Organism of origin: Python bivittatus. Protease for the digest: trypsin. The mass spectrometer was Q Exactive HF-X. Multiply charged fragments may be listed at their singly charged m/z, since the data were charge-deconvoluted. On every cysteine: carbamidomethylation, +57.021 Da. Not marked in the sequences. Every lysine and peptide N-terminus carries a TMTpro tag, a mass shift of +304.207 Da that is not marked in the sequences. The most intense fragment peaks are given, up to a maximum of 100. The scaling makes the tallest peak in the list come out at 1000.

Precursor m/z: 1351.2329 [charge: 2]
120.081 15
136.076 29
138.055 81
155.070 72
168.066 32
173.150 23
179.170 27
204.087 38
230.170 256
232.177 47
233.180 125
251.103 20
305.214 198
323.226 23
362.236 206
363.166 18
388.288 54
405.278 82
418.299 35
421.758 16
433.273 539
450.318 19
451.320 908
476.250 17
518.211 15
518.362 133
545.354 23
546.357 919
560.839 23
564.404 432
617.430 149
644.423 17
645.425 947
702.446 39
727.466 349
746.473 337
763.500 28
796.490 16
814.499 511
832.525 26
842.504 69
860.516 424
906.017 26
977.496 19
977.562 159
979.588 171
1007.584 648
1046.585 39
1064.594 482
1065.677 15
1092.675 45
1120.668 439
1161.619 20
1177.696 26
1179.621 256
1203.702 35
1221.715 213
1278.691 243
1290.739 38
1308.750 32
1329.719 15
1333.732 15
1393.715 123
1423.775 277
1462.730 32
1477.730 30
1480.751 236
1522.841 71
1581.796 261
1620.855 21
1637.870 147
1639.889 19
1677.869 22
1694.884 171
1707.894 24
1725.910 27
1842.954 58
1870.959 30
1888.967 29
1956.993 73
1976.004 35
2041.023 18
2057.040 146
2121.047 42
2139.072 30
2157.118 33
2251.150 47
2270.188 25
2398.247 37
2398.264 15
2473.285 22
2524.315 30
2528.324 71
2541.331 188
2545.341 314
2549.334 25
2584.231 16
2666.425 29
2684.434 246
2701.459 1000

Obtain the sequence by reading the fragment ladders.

Precursor m/z 1351.2329, charge 2+, neutral mass 2700.451 Da.

Beginning at water plus a proton (19.018), read the y ions from the C-terminus:
y1 451.320: +432.302 = K(+304.21)
y2 564.404: +113.084 = L/I
y3 727.466: +163.062 = Y
y4 814.499: +87.033 = S
y5 977.562: +163.063 = Y
y6 1064.594: +87.032 = S
y7 1179.621: +115.027 = D
y8 1278.691: +99.070 = V
y9 1393.715: +115.024 = D
y10 1480.751: +87.036 = S
y11 1581.796: +101.045 = T
y12 1694.884: +113.088 = L/I
y(n) 2057.040: +362.156 = an open gap
From the last y ion to the intact peptide (MH+): 644.42 = an open gap

b series (read from the N-terminus; start 1.007, a proton):
b1 362.236: +361.229 = G with the terminal +304.21
b2 433.273: +71.037 = A
b3 546.357: +113.084 = L/I
b4 645.425: +99.068 = V
b5 746.473: +101.048 = T
b6 860.516: +114.043 = N
b7 1007.584: +147.068 = F
b8 1120.668: +113.084 = L/I
b9 1221.715: +101.047 = T
b10 1308.750: +87.035 = S
b11 1423.775: +115.025 = D
b12 1522.841: +99.066 = V
b13 1637.870: +115.029 = D
b(n) 2251.150: +613.280 = an open gap
Delta (MH+ - H2O - last b): 432.30 = K(+304.21)

Match: GALVTNFLTSDVDSYSYLK, calculated mass 2700.451 Da. The steps do not tell L from I, so the letters chosen there are not shown by the ladders.

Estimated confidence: 0.99
What each peak is:
  2701.46 parent
  645.43 b4
  546.36 b3
  451.32 y1
  1007.58 b7
  433.27 b2
  814.50 y4
  1064.59 y6
  1120.67 b8
  564.40 y2
  860.52 b6
  727.47 y3
  746.47 b5
  1423.78 b11
  1581.80 y11
  1179.62 y7
  1278.69 y8
  1480.75 y10
  1221.72 b9
  362.24 b1
  305.21 cleaved tag
  1694.88 y12
  979.59 a7
  977.56 y5
  617.43 a4
  1637.87 b13
  2057.04 y15
  518.36 a3
  1393.72 y9
  405.28 a2
  1956.99 b16-H2O
  1522.84 b12
  842.50 b6-H2O
  2251.15 b18
  1092.68 a8
  2121.05 b17-NH3
  1046.59 y6-H2O
  1290.74 b10-H2O
  1203.70 b9-H2O
  1462.73 y10-H2O
  1308.75 b10
  2139.07 y16-NH3
  136.08 imm Y
  832.53 a6
  1677.87 y12-NH3
  1620.86 b13-NH3
  251.10 internal-SY
  1161.62 y7-H2O
  363.17 internal-TNF
  476.25 internal-TNFL
  796.49 y4-H2O
  120.08 imm F